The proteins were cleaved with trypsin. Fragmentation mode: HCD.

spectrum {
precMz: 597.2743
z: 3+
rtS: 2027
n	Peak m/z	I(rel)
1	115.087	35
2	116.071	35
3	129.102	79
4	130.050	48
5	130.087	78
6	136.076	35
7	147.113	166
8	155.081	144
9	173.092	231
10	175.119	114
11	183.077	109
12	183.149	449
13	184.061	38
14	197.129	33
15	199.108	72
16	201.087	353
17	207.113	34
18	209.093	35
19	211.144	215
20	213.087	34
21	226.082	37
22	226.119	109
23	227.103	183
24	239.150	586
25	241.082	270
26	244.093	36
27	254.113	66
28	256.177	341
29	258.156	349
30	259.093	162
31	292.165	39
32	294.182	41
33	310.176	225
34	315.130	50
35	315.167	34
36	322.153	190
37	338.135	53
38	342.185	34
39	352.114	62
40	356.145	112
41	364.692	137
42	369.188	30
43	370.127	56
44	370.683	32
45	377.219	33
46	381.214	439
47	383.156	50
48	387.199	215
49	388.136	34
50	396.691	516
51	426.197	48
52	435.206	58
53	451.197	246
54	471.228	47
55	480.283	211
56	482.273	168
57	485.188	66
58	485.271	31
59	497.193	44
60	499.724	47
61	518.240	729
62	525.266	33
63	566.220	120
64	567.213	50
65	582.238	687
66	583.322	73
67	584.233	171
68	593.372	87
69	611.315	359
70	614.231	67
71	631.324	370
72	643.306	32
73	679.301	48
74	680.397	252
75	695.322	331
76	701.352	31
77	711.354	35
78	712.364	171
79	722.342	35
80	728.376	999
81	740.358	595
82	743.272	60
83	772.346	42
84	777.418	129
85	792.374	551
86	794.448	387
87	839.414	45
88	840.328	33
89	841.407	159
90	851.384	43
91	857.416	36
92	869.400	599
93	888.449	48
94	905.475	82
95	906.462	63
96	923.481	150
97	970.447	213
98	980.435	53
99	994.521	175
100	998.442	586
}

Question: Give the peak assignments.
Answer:
175.119 y1
322.153 y2
451.197 y3
582.238 y4
695.322 y5
792.374 y6
396.691 y6(2+)
256.177 b2
482.273 b4
611.315 b5
740.358 b6
370.683 b6(2+)
869.400 b7
435.206 b7(2+)
998.442 b8
499.724 b8(2+)
258.156 y2-64
387.199 y3-64
518.240 y4-64
631.324 y5-64
728.376 y6-64
364.692 y6-64(2+)
857.416 y7-64
239.150 b2-17
722.342 b6-18
851.384 b7-18
426.197 b7-18(2+)
980.435 b8-18
583.322 a5
712.364 a6
841.407 a7
970.447 a8
338.135 internal PEE-18
342.185 internal PLM
356.145 internal PEE
370.127 internal EEE-18
388.136 internal EEE
471.228 internal EPLM
485.188 internal PEEE
614.231 internal PEEEE
743.272 internal PEEEEE

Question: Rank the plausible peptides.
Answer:
1. VRPEEEEEPLMEM[+15.9949]R (confident)

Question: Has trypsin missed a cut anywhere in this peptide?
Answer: No missed cleavages.

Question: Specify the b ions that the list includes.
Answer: b2, b4, b5, b6, b7 and b8.

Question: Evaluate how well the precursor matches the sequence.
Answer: From the calculated m/z, 597.2747, an error of -0.7 ppm follows.

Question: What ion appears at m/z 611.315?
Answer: mz=611.315; ion=b5; description=the first 5 residues (VRPEE), charge 1+